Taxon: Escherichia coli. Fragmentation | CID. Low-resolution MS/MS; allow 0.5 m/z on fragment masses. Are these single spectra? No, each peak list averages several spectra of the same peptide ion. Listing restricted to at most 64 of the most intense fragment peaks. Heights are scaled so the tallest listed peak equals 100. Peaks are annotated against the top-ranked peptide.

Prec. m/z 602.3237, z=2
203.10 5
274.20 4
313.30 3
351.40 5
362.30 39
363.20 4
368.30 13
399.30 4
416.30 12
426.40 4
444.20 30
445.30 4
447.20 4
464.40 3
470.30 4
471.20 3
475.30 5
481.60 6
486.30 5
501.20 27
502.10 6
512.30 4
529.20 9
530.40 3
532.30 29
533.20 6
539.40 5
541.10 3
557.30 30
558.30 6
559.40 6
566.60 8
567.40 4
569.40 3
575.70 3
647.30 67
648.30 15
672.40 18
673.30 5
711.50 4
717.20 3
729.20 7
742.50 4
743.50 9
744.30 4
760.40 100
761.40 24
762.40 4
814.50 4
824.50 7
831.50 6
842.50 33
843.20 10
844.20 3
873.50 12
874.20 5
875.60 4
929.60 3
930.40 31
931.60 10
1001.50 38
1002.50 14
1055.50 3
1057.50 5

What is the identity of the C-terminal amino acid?
K = lysine.

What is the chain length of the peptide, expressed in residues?
It has 12 residues.

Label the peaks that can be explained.
y3 +SQK (362.30), y4 +I (475.30), y5 +G (532.30), y6 +D (647.30), y7 +I (760.40), y8 +L (873.50), y9 +G (930.40), y10 +A (1001.50), y10++ (501.20), b2 +AM (203.10), b3 +A (274.20), b5 +GL (444.20), b6 +I (557.30), b7 +D (672.40), b9 +GI (842.50), b10 +S (929.60), b11 +Q (1057.50), b9-H2O (824.50), a5 (416.30), y3 isotope (363.20), b5 isotope (445.30), y5 isotope (533.20), b6 isotope (558.30), y6 isotope (648.30), b7 isotope (673.30), y7 isotope (761.40), y9 isotope (931.60), y10 isotope (1002.50)

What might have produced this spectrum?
{"AMAGLIDGISQK": 0.99}

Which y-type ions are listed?
y3, y4, y5, y6, y7, y8, y9 and y10.